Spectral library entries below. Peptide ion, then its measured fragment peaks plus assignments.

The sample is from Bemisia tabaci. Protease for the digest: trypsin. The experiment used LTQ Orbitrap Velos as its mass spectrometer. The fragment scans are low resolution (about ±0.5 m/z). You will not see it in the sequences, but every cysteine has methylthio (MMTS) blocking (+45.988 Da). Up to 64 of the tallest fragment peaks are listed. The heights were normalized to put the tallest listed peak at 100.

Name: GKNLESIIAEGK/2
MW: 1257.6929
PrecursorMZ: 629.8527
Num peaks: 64
186.1 10 b2
204.2 12 y2
300.5 10
315.3 10
333.5 8
396.5 14
404.4 34
413.4 19
478.4 8
493.1 26
493.9 17
496.3 31
505.2 9
507.3 7
514.3 75
515.4 10
517.2 26 y5
518.3 8 y5 isotope
524.3 9 b5-H2O
525.2 7
528.9 37
529.8 7
542.2 21 b5
577.9 35
584.4 9
585.5 9
598.4 8
601.3 9 y11^2 or a6
603.9 23
606.6 11
607.4 12
608.7 7
611.3 55 b6-H2O
612.4 49
618.0 8
620.1 21
621.1 81 precursor-H2O^2
621.8 29
702.4 9
703.3 7
717.4 90 y7
718.4 24 y7 isotope
742.4 19 b7
746.0 27
748.5 8
811.4 11
818.6 8
828.5 8 y8-H2O
838.4 7 b8-NH3
846.4 97 y8
847.4 30 y8 isotope
855.4 28 b8
856.4 10 b8 isotope
926.5 14 b9
959.4 54 y9
960.4 24 y9 isotope
985.4 12
1018.5 9
1030.6 8
1055.4 48 b10
1056.4 31 b10 isotope
1057.4 8
1073.4 100 y10
1074.4 51 y10 isotope
Probability: 99%

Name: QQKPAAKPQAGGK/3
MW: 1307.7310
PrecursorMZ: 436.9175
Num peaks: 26
129.2 2
279.4 4 y6^2
291.9 1
343.5 1
368.2 10
372.3 1
414.6 2
418.8 2
419.6 2
425.4 9 b8^2
427.3 6
428.1 7
431.2 100 precursor-H2O^3
463.0 15 y10^2
522.5 1
527.0 3 y11^2
557.2 10 y6
558.2 3 y6 isotope
573.0 2 b12-H2O^2
581.6 2
582.4 4
589.6 1
590.5 1
606.3 1
607.3 4 b6-NH3
735.4 1
Probability: 99%

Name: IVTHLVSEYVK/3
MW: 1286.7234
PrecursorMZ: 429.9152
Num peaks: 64
185.2 8 a2
186.2 1
211.2 1
213.2 5 b2
227.3 1
233.3 1
239.3 2
283.0 1
284.5 1
310.5 2
318.6 5
319.3 1
332.6 1
341.5 3
345.2 2
387.6 1
397.4 2
401.5 1
402.5 1
405.3 1
406.2 1
409.6 2
411.6 2
412.5 3
413.4 1
414.3 1
415.3 2
416.2 1
417.7 1
418.5 3
419.6 2
420.8 4
421.6 3
423.4 3
451.4 3 b4
462.4 2
480.8 1
486.7 12
488.0 2 y8^2
504.3 1
505.9 4
512.0 1
516.4 2
522.6 1
524.3 1
529.2 2
534.5 1
538.4 100 y4 or y9^2
539.2 2
542.6 1
550.3 1
564.4 2
574.2 1
575.3 2
579.0 4 y10-H2O^2
588.0 41 y10^2
594.5 3
625.3 9 y5
626.3 2 y5 isotope
632.3 4
674.4 2
688.4 2
724.4 3 y6
837.4 3 y7
Probability: 99%